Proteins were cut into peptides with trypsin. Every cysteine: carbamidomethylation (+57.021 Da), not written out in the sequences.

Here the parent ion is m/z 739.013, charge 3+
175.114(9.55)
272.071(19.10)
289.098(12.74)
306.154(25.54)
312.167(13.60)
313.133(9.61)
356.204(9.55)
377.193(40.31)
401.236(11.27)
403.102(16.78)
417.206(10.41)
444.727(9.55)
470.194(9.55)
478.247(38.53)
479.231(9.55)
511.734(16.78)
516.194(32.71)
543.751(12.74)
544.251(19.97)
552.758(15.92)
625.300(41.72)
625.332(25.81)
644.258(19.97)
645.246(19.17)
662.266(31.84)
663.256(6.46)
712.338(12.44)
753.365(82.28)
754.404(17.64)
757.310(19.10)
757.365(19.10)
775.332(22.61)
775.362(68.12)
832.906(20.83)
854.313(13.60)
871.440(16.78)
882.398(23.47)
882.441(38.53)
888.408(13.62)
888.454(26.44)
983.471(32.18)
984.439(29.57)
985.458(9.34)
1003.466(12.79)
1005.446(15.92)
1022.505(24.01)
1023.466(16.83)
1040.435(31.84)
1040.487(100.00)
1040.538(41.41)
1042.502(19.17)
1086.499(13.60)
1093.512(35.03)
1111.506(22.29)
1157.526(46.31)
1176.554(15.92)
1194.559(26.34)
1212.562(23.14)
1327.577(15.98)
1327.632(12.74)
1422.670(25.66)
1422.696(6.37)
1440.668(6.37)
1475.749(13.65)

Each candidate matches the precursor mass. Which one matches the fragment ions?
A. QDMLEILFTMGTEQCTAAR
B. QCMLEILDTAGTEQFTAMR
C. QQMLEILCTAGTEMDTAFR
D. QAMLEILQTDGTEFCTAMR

Choice B, QCMLEILDTAGTEQFTAMR.

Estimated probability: 0.99
Annotation: 1040.487 [y9], 753.365 [y6], 775.362 [b6], 1157.526 [b10-H2O], 625.300 [y5], 377.193 [y3], 478.247 [y4], 1093.512 [y10-H2O], 516.194 [b4-NH3], 983.471 [y8], 662.266 [b5], 1194.559 [y11-H2O], 1422.670 [y13-H2O], 306.154 [y2], 882.398 [y7], 1212.562 [y11], 1111.506 [y10], 832.906 [y15-H2O^2], 644.258 [b5-H2O], 645.246 [b5-NH3], 272.071 [b2-NH3], 1023.466 [y9-NH3], 403.102 [b3-NH3], 511.734 [y9-H2O^2], 1327.577 [y12], 1086.499 [b9-H2O], 1003.466 [b8], 289.098 [b2], 712.338 [y13-NH3^2], 985.458 [b8-H2O], 1440.668 [y13]